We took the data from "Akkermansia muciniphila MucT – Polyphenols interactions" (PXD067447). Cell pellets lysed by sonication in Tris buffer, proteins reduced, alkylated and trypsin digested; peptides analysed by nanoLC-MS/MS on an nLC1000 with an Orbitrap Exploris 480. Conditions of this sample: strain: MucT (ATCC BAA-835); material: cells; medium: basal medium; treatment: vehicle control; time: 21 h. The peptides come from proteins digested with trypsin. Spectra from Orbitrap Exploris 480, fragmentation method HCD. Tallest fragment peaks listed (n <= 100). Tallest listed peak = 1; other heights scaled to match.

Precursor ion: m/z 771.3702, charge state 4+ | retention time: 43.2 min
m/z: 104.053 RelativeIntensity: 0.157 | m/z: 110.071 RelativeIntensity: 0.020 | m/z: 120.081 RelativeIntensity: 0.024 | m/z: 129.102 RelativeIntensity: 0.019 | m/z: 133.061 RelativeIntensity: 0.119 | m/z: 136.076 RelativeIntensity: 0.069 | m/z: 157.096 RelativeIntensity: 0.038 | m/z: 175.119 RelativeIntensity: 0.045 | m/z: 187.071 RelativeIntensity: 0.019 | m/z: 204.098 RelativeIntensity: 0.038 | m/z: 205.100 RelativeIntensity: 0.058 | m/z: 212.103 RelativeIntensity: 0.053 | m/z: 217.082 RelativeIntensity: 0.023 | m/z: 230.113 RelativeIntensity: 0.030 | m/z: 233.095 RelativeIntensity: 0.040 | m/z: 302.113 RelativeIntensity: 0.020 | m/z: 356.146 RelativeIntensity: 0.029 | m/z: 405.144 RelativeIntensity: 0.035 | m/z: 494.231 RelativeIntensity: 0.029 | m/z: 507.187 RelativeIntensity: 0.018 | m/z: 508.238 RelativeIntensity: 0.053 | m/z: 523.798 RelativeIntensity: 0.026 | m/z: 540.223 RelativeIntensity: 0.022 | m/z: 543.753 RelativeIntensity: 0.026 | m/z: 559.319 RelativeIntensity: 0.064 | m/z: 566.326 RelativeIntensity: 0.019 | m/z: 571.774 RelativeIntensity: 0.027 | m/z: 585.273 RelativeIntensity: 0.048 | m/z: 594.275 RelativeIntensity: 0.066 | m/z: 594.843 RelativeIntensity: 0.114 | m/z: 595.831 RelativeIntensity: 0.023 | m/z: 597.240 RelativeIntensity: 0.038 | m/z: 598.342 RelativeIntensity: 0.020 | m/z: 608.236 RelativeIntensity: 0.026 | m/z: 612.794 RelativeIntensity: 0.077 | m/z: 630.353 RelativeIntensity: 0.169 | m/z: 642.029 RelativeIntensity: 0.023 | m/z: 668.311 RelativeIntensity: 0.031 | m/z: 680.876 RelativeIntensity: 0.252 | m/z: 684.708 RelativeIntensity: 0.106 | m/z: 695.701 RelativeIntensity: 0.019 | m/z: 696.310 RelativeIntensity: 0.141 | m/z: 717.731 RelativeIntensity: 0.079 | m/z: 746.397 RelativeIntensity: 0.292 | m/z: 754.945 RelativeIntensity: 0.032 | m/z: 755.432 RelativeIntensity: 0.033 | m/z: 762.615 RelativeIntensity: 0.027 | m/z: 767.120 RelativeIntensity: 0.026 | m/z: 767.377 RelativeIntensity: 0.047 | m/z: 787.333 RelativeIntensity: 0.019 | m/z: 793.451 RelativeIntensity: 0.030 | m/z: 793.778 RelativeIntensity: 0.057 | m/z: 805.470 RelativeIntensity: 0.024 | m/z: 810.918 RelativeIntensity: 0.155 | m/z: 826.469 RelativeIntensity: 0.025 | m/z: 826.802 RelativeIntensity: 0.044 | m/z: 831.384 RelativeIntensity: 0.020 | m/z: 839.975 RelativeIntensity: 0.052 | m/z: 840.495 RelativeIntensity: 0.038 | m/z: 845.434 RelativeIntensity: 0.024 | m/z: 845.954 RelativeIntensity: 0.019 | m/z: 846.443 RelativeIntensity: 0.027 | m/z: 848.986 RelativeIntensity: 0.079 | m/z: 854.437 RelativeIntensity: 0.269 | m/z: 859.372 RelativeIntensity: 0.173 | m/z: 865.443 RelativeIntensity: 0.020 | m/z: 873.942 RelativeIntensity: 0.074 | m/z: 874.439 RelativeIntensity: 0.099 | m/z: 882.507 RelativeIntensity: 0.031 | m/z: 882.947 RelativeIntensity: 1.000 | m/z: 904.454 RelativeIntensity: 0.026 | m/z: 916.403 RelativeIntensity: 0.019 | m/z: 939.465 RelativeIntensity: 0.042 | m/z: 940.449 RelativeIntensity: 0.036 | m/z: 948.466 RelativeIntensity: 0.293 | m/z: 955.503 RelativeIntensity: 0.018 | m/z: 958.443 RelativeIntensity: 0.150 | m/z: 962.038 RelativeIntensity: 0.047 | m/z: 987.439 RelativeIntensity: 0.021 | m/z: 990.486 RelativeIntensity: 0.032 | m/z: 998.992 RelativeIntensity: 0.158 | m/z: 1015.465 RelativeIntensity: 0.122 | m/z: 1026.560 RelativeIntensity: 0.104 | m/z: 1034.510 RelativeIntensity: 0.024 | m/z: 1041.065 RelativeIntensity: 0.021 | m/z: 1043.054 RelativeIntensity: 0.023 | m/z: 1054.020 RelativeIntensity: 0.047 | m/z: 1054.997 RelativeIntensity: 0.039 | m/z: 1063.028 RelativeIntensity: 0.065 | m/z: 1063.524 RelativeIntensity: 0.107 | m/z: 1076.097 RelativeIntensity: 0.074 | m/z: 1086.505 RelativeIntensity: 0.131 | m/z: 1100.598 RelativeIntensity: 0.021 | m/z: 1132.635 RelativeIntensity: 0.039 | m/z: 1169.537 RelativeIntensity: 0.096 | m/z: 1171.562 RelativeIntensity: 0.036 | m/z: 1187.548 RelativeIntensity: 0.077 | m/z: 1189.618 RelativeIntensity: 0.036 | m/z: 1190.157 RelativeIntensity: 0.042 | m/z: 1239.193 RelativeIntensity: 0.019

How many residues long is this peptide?
Residues: 29.

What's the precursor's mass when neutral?
That works out to 3081.452 Da: (m/z − 1.00728) × 4.

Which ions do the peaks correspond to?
[(104.053, "Imm-M"), (110.071, "Imm-H"), (120.081, "Imm-F"), (129.102, "internal GV-CO"), (136.076, "Imm-Y"), (157.096, "internal GV"), (175.119, "y1"), (205.100, "internal TM-CO"), (212.103, "internal GAT-H2O"), (217.082, "internal SE"), (230.113, "internal GAT"), (233.095, "internal TM"), (302.113, "b2"), (405.144, "internal MGSE"), (508.238, "b9++"), (523.798, "y9++"), (540.223, "b4"), (543.753, "b10++"), (559.319, "y10++"), (585.273, "b11-H2O++"), (594.275, "b11++"), (594.843, "y11++"), (597.240, "b5"), (598.342, "y5-NH3"), (630.353, "y12++"), (668.311, "a6"), (680.876, "y13++"), (696.310, "b6"), (746.397, "y14++"), (767.120, "precursor-NH3++++"), (767.377, "precursor-NH3++++ isotope"), (787.333, "b15-H2O++"), (810.918, "y15++"), (831.384, "a7"), (845.434, "y16-H2O++"), (854.437, "y16++"), (859.372, "b7"), (873.942, "y17-H2O++"), (874.439, "y17-NH3++"), (882.947, "y17++"), (939.465, "y18-H2O++"), (948.466, "y18++"), (958.443, "b8"), (990.486, "y19-NH3++"), (998.992, "y19++"), (1015.465, "b9"), (1034.510, "y20++"), (1054.020, "y21-H2O++"), (1063.028, "y21++"), (1063.524, "y21++ isotope"), (1086.505, "b10"), (1100.598, "y10-NH3"), (1169.537, "b11-H2O"), (1187.548, "b11")]

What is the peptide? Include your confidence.
#1 DWTHGVYVGATMGSEMTAAAFGNIGQVRR (confidence 99%)

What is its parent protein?
Phosphoenolpyruvate carboxykinase [GTP] (pckG, B2URF0), residues 437 to 465.